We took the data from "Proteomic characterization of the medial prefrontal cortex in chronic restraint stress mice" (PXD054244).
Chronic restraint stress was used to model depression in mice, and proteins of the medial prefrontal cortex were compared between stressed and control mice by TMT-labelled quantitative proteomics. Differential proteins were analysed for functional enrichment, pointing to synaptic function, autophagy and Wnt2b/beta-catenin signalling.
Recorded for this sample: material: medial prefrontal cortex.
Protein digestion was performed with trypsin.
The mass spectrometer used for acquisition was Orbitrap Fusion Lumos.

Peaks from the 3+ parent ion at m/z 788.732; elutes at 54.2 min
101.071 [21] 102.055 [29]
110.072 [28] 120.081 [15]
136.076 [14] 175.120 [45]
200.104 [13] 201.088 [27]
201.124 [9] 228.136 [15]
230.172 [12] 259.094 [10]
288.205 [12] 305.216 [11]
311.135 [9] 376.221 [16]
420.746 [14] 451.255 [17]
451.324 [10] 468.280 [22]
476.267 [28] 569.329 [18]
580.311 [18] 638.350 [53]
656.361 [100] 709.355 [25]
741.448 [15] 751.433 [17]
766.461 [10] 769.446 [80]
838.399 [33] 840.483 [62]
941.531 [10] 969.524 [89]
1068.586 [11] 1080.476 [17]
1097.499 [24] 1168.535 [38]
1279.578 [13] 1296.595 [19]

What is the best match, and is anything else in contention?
{"[+304.2071]-YTSIAEVQAQMEEEYLR": "99%"}

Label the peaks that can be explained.
101.071 [Q immonium]; 102.055 [E immonium]; 136.076 [Y immonium]; 175.120 [y1]; 200.104 [int. QA]; 201.088 [int. AE]; 201.124 [int. SI]; 228.136 [int. VQ]; 259.094 [int. EE]; 288.205 [y2]; 305.216 [cleaved tag]; 468.280 [b1]; 569.329 [b2]; 580.311 [y4]; 638.350 [b3-H2O]; 656.361 [b3]; 709.355 [y5]; 741.448 [a4]; 751.433 [b4-H2O]; 769.446 [b4]; 838.399 [y6]; 840.483 [b5]; 941.531 [a6]; 969.524 [b6]; 1068.586 [b7]; 1080.476 [y8-NH3]; 1097.499 [y8]; 1168.535 [y9]; 1279.578 [y10-NH3]; 1296.595 [y10]

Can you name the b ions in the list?
b1, b2, b3, b4, b5, b6 and b7.